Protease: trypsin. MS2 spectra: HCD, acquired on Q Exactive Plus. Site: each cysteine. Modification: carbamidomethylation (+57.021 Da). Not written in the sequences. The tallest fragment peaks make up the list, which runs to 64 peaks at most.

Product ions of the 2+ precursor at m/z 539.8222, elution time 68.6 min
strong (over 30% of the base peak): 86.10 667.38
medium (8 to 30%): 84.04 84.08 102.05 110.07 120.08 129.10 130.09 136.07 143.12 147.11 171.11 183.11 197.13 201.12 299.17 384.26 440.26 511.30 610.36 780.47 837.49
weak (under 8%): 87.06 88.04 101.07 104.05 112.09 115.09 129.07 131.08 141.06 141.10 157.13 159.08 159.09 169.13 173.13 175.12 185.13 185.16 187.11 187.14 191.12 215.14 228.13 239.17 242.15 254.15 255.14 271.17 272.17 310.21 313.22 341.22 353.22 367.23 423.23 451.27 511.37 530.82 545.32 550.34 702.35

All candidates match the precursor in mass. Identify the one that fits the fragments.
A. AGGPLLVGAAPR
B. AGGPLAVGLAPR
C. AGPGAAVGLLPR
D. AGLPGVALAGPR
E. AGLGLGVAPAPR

E fits best. How many b and y ions match? 3 for A, 3 for B, 3 for C, 5 for D and 11 for E.

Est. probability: 0.99
Explained peaks:
86.10 immonium L/I
101.07 a2
112.09 immonium R-NH3
129.07 b2
143.12 GL-CO internal
171.11 GL internal
175.12 y1
228.13 GLG internal
242.15 b3
255.14 y2-NH3
271.17 a4
272.17 y2
299.17 b4
341.22 GLGL internal
423.23 y4-NH3
440.26 y4
451.27 b6-H2O
511.30 y5
530.82 parent-H2O^2
550.34 b7-H2O
610.36 y6
667.38 y7
780.47 y8
837.49 y9